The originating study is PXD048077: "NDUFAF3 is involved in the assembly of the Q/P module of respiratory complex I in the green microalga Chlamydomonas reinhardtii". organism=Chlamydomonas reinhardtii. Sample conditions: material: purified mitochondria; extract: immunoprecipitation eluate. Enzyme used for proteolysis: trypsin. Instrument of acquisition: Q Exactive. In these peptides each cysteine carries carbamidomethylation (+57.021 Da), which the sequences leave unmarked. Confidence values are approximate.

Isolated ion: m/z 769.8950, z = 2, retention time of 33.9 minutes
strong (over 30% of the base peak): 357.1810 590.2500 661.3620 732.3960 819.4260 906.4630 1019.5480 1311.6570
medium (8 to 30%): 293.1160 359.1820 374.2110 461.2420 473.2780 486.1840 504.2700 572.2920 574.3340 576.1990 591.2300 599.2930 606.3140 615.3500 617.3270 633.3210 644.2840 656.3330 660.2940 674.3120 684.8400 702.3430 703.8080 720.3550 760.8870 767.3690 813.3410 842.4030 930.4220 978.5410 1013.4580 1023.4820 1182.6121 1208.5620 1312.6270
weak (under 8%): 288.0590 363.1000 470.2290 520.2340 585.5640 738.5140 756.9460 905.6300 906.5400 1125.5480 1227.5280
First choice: NLEYLSSASTVQAR, confident
Modified residues: none; Molecular formula: C65H107N19O24; Theoretical neutral mass: 1537.7736 Da; Explained intensity: 54%; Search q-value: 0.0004; Protein: L-lactate oxidase (CHLRE_03g171300v5, F8WQN2); Residues: 185-198; Protein's organism: Chlamydomonas reinhardtii; Neutral mass: 1537.775 Da
Marked peaks: 374.2110 [y3]; 473.2780 [y4]; 574.3340 [y5]; 661.3620 [y6]; 732.3960 [y7]; 819.4260 [y8]; 906.4630 [y9]; 1019.5480 [y10]; 1182.6121 [y11]; 1311.6570 [y12]; 656.3330 [y12++]; 357.1810 [b3]; 520.2340 [b4]; 633.3210 [b5]; 720.3550 [b6]; 702.3430 [b6-H2O]; 760.8870 [precursor-H2O++]